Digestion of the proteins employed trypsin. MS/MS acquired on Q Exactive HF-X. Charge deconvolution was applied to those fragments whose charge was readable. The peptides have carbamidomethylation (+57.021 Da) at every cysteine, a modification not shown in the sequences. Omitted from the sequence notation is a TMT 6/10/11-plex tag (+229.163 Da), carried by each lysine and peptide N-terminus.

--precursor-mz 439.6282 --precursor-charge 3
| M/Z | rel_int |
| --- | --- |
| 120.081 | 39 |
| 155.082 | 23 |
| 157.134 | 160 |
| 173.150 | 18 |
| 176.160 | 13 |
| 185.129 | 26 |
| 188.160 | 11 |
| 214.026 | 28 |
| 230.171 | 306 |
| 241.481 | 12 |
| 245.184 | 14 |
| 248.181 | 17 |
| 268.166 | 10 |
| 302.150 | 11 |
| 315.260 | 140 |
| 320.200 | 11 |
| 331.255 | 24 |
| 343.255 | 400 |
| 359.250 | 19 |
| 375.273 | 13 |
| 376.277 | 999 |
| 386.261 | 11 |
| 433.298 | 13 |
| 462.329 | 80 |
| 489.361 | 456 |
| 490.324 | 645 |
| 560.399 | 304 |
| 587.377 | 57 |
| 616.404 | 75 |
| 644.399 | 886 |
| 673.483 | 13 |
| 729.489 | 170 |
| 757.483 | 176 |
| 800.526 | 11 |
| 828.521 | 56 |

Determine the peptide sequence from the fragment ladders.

The precursor ion (m/z 439.6282, charge 3+) has a neutral mass of 1315.863 Da.

The y ions, taken from the C-terminus, build up from water plus a proton (19.018):
y1 376.277: +357.259 = K(+229.16)
y2 489.361: +113.084 = L/I
y3 560.399: +71.038 = A
y4 673.483: +113.084 = L/I
Gap between the last y ion and the whole peptide (MH+): 643.39 = a gap that this step does not resolve

The b ions, taken from the N-terminus, build up from a proton (1.007):
b1 343.255: +342.248 = L/I with the terminal +229.16
b2 490.324: +147.069 = F
b3 587.377: +97.053 = P
b4 644.399: +57.022 = G
b5 757.483: +113.084 = L/I
b6 828.521: +71.038 = A
Remaining mass between the last b ion and MH+ - H2O: 470.34 = maybe K(+229.16) + L/I; order not shown

LFPGLAIK, calculated mass 1315.863 Da, is the peptide that was matched. These steps cannot tell L from I.

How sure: confident, 99%
Matched peaks: 120.081 imm. F | 155.082 int PG | 157.134 int LA-CO | 185.129 int LA | 230.171 tag ion | 245.184 y2(2+) | 268.166 int PGL | 302.150 int FPG | 315.260 a1 | 343.255 b1 | 359.250 y1-NH3 | 376.277 y1 | 462.329 a2 | 489.361 y2 | 490.324 b2 | 560.399 y3 | 587.377 b3 | 616.404 a4 | 644.399 b4 | 673.483 y4 | 729.489 a5 | 757.483 b5 | 800.526 a6 | 828.521 b6